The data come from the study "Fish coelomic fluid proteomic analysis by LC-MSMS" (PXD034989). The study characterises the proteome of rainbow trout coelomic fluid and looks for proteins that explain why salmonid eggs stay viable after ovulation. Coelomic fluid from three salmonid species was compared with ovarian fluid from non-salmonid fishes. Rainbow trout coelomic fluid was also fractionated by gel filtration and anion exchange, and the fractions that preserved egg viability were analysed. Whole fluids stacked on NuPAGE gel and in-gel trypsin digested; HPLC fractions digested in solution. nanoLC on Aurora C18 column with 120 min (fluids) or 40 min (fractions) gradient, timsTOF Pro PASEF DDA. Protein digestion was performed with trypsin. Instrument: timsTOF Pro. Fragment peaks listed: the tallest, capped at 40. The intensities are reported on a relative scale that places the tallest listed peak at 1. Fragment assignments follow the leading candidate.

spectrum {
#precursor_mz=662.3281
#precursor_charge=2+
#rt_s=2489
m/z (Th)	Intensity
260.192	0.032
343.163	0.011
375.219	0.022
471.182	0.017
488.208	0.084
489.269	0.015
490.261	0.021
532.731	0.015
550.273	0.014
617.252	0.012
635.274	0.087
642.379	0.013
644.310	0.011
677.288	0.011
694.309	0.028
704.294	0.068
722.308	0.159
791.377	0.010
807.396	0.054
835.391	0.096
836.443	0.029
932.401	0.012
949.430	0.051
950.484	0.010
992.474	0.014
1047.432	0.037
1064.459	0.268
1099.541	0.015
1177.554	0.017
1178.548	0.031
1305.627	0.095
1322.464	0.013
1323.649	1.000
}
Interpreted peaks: y2 +LK (260.19) | y3 +D (375.22) | y4 +N (489.27) | y7 +FSI (836.44) | b4 (488.21) | b5 +F (635.27) | b6 +S (722.31) | b7 +I (835.39) | b8 +N (949.43) | b9 +D (1064.46) | b9 2+ (532.73) | b10 +L (1177.55) | b4-NH3 (471.18) | b6-H2O (704.29) | b8-NH3 (932.40) | b9-NH3 (1047.43) | a6 (694.31) | a7 (807.40) | precursor (1323.65)
Top candidate: RDTDFSINDLK (firm)
Chemical formula: C56H90N16O21; Explained intensity: 88%; Order not fixed by the main ion series: R1-D4